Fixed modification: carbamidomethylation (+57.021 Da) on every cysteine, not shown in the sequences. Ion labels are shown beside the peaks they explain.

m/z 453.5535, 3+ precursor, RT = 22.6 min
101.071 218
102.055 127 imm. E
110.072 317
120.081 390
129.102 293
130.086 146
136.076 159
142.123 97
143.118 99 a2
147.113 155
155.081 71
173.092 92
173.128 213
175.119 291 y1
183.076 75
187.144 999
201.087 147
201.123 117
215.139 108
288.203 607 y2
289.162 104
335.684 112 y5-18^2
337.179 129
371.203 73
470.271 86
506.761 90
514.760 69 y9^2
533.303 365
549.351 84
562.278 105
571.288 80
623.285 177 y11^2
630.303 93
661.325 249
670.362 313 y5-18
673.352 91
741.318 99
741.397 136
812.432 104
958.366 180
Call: LGCGPEGERDIR - 90%
Modified residues: only the fixed ones
Chemical formula: C54H91N19O20S
Calculated monoisotopic mass: 1357.6408 Da
Precursor mass error: -1.6 ppm
Bonds covered: 4 of 11

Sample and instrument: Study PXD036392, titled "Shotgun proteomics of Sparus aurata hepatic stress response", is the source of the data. The sample was taken from Sparus aurata. Sample details: material: liver; trial: overcrowding; time: 54 days. Peptides were generated by digestion with trypsin. The experiment used Q Exactive as its mass spectrometer.